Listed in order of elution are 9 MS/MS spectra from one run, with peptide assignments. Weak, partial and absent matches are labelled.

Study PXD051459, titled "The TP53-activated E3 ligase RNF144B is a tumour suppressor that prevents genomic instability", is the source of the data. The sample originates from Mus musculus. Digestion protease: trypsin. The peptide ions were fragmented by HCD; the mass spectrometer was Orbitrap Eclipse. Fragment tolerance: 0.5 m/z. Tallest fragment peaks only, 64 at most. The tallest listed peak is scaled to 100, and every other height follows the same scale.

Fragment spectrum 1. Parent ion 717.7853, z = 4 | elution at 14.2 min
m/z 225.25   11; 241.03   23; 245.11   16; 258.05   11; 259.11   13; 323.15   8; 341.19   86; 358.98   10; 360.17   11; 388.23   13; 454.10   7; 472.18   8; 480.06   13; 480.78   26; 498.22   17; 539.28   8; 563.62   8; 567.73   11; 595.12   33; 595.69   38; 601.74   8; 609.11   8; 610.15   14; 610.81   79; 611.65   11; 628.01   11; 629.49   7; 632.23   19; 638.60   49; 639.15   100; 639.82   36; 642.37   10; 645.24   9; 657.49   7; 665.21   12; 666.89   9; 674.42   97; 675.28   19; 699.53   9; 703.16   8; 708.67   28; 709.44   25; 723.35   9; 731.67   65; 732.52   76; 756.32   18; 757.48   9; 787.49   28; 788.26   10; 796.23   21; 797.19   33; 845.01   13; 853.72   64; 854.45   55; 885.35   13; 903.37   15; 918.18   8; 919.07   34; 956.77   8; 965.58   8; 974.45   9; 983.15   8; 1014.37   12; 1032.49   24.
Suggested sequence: EKEEEEEEEDEDASGGDQDQEERR picked at isotope +1
Estimated confidence: 98%
Not ruled out: none
Mods: none
Measured neutral mass: 2867.112 Da (M+1 peak)
Identified fragments: {"b2-NH3": 241.03, "b2": 258.05, "b5^2+": 323.15, "y7^2+": 480.78, "b4-H2O": 498.22, "b10^2+ or y11^2+": 638.60, "b5": 645.24, "y12^2+": 674.42, "b11^2+": 703.16, "y13^2+": 731.67, "b6-H2O": 756.32, "b6-H2O isotope": 757.48, "b13-H2O^2+ or y14-H2O^2+": 787.49, "b13^2+ or y14^2+": 796.23, "y15-H2O^2+": 845.01, "y15^2+": 853.72, "b7-H2O": 885.35, "b7": 903.37, "y16^2+": 918.18, "y17^2+": 983.15, "b8-H2O": 1014.37, "b8": 1032.49}

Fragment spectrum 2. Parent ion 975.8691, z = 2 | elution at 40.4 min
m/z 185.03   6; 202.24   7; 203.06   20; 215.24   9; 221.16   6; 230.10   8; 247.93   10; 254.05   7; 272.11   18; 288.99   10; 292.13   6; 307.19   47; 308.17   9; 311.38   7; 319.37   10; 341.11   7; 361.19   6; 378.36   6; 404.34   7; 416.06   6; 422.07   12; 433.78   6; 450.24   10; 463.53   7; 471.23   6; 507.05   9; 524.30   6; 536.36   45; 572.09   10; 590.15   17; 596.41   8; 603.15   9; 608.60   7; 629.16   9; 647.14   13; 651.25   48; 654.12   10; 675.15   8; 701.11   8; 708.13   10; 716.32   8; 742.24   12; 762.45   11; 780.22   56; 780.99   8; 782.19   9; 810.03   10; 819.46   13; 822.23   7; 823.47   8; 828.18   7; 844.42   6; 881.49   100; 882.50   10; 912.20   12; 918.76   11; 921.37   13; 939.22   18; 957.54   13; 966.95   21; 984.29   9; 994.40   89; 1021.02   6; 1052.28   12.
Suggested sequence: DSSC[Carbamidomethyl]GTGYELTEDNN[Deamidated]C[Carbamidomethyl]K
Estimated confidence: 95%
Not ruled out: none
Mods: carbamidomethylation on C4, deamidation on N15 and carbamidomethylation on C16
Measured neutral mass: 1949.724 Da
Identified fragments: {"b2-H2O": 185.03, "b2": 203.06, "b3-H2O": 272.11, "y2": 307.19, "y3 or a4": 422.07, "b4": 450.24, "b5": 507.05, "y4": 536.36, "b6-H2O": 590.15, "b7-H2O": 647.14, "y5": 651.25, "y6": 780.22, "b8": 828.18, "y7": 881.49, "y7 isotope": 882.50, "b9-H2O": 939.22, "b9": 957.54, "precursor-H2O^2+": 966.95, "y8": 994.40, "b10-H2O": 1052.28}

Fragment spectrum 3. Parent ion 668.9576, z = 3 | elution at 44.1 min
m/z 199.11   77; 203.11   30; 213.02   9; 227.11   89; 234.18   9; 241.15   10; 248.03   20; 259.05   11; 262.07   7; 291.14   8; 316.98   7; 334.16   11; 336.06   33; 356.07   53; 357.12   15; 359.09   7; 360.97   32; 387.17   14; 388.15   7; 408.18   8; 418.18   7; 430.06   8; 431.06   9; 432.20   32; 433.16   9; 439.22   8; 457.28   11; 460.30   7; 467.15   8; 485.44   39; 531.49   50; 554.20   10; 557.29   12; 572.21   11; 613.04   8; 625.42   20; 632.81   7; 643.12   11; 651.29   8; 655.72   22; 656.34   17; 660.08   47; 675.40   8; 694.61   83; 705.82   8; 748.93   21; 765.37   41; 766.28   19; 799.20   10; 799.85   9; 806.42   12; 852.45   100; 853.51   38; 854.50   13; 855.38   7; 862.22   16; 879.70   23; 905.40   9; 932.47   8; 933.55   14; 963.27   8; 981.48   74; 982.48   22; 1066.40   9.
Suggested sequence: SC[Carbamidomethyl]C[Carbamidomethyl]TSVN[Deamidated]EVIC[Carbamidomethyl]HGIPDR
Estimated confidence: 85%
Not ruled out: none
Mods: carbamidomethylation on C2, carbamidomethylation on C3, deamidation on N7 and carbamidomethylation on C11
Measured neutral mass: 2003.851 Da
Identified fragments: {"b2": 248.03, "y3": 387.17, "b3": 408.18, "y5": 557.29, "y11^2+": 655.72, "y6": 694.61, "y12^2+": 705.82, "y13^2+": 748.93, "y14^2+": 799.85, "y15^2+": 879.70, "y9": 1066.40}

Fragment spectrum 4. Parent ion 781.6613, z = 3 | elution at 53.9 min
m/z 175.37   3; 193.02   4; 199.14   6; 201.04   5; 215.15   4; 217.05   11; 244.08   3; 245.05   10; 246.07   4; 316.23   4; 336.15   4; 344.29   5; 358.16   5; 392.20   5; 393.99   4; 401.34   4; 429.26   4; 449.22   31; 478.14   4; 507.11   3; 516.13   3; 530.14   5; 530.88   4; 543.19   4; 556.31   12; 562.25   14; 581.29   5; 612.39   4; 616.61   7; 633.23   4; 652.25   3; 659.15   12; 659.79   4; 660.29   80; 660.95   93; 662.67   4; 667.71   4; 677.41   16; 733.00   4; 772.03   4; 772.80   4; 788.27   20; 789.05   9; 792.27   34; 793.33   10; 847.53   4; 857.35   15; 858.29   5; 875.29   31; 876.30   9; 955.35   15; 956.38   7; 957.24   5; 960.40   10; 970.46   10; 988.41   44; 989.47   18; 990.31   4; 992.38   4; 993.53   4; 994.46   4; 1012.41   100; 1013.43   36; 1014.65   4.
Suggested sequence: REDEEESLN[Deamidated]EVGYDDIGGC[Carbamidomethyl]R
Estimated confidence: 85%
Not ruled out: none
Mods: deamidation on N9 and carbamidomethylation on C19
Measured neutral mass: 2341.962 Da
Identified fragments: {"b3^2+": 201.04, "y3": 392.20, "y4": 449.22, "y8^2+": 478.14, "b4": 530.14, "y10^2+": 556.31, "y5": 562.25, "b5": 659.15, "y6-NH3": 660.29, "y6": 677.41, "b6": 788.27, "y7": 792.27, "y7 isotope": 793.33, "b7-H2O": 857.35, "b7": 875.29, "b7 isotope": 876.30, "y8": 955.35, "y8 isotope": 956.38, "a8": 960.40, "b8-H2O": 970.46, "b8": 988.41, "b8 isotope": 989.47, "y9-H2O": 994.46, "y9": 1012.41, "y9 isotope": 1013.43}

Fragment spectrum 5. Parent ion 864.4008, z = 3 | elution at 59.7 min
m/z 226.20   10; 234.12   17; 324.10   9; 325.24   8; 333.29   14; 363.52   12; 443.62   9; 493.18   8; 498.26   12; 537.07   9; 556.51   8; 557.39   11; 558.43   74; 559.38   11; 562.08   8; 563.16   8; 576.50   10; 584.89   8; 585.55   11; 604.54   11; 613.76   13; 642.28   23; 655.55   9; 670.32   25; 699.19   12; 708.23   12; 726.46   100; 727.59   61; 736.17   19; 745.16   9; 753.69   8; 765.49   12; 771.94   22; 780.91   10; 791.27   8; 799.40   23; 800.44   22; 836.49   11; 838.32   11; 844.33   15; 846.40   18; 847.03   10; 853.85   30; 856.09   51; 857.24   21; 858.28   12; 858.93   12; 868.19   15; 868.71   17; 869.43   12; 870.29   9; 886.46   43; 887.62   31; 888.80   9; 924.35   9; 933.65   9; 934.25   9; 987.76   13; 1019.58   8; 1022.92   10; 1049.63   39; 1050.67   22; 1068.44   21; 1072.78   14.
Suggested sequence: RLLDGDEGPN[Deamidated]TGGMGAYC[Carbamidomethyl]PAPQVSK
Estimated confidence: 95%
Not ruled out: none
Mods: deamidation on N10 and carbamidomethylation on C18
Measured neutral mass: 2590.181 Da
Identified fragments: {"y2": 234.12, "y3": 333.29, "b4": 498.26, "y5": 558.43, "y5 isotope": 559.38, "b11^2+": 585.55, "b12^2+": 613.76, "b13^2+ or a6": 642.28, "b6": 670.32, "y7": 726.46, "y7 isotope": 727.59, "b16^2+": 771.94, "b7": 799.40, "b8-H2O": 838.32, "b17^2+": 853.85, "y17^2+": 868.71, "y8": 886.46, "y8 isotope": 887.62, "b18^2+": 933.65, "y9": 1049.63, "y9 isotope": 1050.67, "b10": 1068.44}

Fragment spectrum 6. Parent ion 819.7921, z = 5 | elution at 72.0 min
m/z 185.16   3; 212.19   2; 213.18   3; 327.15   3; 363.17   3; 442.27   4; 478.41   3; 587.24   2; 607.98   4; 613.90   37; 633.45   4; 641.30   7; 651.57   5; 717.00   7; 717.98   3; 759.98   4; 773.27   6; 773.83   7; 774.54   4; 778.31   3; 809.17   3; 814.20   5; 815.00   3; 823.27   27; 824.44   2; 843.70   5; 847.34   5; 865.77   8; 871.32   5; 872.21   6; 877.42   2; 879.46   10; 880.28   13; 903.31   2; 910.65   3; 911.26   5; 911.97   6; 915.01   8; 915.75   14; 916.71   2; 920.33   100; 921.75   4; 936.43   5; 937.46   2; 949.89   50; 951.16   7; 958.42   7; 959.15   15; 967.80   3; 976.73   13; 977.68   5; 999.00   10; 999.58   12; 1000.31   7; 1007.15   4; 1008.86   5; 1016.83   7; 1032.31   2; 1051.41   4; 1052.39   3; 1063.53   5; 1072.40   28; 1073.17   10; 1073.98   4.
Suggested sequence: LVLGTHTSDEQNHLVIASVQLPN[Deamidated]DDAQFDASHYDSEK
Estimated confidence: 40%
Not ruled out: LVLGTHTSDEQN[Deamidated]HLVIASVQLPNDDAQFDASHYDSEK - 30%; LVLGTHTSDEQNHLVIASVQLPNDDAQFDASHYDSEK picked at isotope +1 - 15%
Measured neutral mass: 4093.924 Da
Identified fragments, assuming the first: {"a2": 185.16, "b2": 213.18, "y3": 363.17, "y5": 641.30, "y6": 778.31, "b15^2+": 823.27, "y7-H2O": 847.34, "b16^2+": 879.46, "b17^2+": 915.01, "y16^2+": 920.33, "y8": 936.43, "y8 isotope": 937.46, "b18-H2O^2+ or b18-NH3^2+": 949.89, "y17^2+": 976.73, "b19-H2O^2+": 999.00, "y9": 1051.41, "y9 isotope": 1052.39, "b20^2+": 1072.40}

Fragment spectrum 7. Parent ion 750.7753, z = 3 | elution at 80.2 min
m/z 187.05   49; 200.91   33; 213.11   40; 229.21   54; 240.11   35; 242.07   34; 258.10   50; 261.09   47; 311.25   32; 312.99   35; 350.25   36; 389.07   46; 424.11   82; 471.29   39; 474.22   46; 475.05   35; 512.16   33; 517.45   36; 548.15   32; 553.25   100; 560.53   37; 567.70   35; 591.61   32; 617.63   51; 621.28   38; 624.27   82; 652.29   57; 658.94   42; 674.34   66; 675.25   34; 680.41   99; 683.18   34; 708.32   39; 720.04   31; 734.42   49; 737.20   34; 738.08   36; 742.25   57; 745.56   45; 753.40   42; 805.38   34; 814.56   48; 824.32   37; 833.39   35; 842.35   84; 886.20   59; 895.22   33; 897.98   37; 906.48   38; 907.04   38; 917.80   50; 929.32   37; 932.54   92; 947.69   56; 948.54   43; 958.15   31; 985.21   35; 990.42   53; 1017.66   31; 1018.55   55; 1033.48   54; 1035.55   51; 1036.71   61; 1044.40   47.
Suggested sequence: LVHLQTLVLNGN[Deamidated]PLLHAQLR
Estimated confidence: 70%
Not ruled out: LVHLQTLVLN[Deamidated]GNPLLHAQLR - 25%
Measured neutral mass: 2249.304 Da
Identified fragments, assuming the first: {"b2": 213.11, "b3": 350.25, "y10^2+": 560.53, "y11^2+": 617.63, "y5": 624.27, "b12^2+": 652.29, "y8": 947.69, "y8 isotope": 948.54, "b9": 1017.66}

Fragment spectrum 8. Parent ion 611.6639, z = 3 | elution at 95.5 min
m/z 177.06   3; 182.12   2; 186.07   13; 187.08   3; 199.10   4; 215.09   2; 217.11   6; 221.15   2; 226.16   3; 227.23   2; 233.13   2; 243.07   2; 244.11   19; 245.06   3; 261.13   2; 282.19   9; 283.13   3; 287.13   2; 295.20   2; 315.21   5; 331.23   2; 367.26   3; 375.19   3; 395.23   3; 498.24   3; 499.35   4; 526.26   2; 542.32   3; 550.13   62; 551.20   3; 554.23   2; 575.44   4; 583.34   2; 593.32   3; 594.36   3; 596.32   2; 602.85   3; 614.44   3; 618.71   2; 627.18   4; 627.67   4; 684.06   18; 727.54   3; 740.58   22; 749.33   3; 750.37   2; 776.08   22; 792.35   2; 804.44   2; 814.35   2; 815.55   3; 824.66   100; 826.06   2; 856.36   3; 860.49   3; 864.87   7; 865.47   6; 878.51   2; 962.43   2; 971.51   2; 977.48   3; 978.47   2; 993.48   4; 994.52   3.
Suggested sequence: NAPAIIFIDELDAIAPK with a sodium ion in place of a proton (+21.982 Da) (unlocalised)
Estimated confidence: 90%
Not ruled out: none
Measured neutral mass: 1831.970 Da
Identified fragments: {"b2": 186.07, "y2-H2O": 226.16, "y2": 244.11, "y3": 315.21, "y7^2+": 375.19, "y5": 499.35, "y12^2+": 684.06, "b7": 727.54, "y13^2+": 740.58, "y7": 749.33, "y7 isotope": 750.37, "y14^2+": 776.08, "y15^2+": 824.66, "y8": 878.51, "y9": 993.48, "y9 isotope": 994.52}

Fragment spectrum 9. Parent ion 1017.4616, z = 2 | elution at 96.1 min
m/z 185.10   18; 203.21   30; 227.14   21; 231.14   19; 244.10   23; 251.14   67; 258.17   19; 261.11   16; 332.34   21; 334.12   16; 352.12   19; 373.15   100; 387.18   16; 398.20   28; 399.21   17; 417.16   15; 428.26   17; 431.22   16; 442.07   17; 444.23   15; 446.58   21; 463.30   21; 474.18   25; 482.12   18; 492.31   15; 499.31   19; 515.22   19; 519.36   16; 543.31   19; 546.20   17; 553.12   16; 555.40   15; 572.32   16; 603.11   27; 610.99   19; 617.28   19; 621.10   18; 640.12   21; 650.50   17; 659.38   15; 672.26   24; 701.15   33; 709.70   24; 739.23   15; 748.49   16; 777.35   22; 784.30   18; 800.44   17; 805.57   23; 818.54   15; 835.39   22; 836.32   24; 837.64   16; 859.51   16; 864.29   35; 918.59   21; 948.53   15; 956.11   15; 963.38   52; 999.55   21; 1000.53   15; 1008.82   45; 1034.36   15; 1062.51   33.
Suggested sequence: WGEAGAEYVVESTGVFTTM
Estimated confidence: 99%
Not ruled out: none
Mods: none
Measured neutral mass: 2032.909 Da
Identified fragments: {"b2": 244.10, "y2": 251.14, "y3-H2O": 334.12, "y3": 352.12, "b3": 373.15, "b4": 444.23, "y4": 499.31, "b6": 572.32, "b7": 701.15, "a8": 836.32, "b8": 864.29, "b9": 963.38, "precursor-H2O^2+": 1008.82, "b10": 1062.51}